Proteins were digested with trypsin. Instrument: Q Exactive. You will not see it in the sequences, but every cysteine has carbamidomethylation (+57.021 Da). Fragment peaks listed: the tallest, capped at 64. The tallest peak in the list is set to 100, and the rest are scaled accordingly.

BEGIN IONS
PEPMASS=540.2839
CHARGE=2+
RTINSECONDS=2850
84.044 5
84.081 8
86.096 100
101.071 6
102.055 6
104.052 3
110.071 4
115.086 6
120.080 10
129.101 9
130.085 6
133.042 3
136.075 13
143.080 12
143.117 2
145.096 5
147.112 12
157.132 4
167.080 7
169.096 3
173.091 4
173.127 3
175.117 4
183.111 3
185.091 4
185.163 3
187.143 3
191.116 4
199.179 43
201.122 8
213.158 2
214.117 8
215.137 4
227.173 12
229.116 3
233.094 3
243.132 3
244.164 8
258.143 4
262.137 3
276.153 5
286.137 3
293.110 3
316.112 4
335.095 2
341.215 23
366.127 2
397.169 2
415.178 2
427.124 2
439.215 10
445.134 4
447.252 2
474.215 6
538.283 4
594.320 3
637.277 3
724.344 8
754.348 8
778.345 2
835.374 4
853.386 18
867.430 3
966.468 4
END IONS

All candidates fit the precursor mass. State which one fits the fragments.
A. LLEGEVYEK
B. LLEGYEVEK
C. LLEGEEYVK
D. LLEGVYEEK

A, peptide LLEGEVYEK.

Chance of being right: 0.99
Interpreted peaks: 86.096 [immonium L/I], 199.179 [a2+], 853.386 [y7+], 136.075 [immonium Y], 147.112 [y1+], 227.173 [b2+], 439.215 [y3+], 129.101 [y1-H2O+], 201.122 [EV-CO internal], 724.344 [y6+], 84.081 [immonium K-NH3], 130.085 [y1-NH3+], 102.055 [immonium E], 84.044 [immonium E-H2O], 276.153 [y2+], 215.137 [LE-CO internal], 316.112 [EGE internal], 258.143 [y2-H2O+], 538.283 [y4+], 966.468 [y8+], 835.374 [y7-H2O+], 229.116 [EV internal], 293.110 [YE internal], 243.132 [LE internal], 286.137 [GEV internal], 415.178 [EGEV internal]
Further peaks fit a co-eluting peptide: AAALCFTQAK, charge 2, m/z 540.78; its peaks: 143.080 [b2+], 214.117 [b3+], 447.252 [y4+], 594.320 [y5+], 754.348 [y6+], 867.430 [y7+]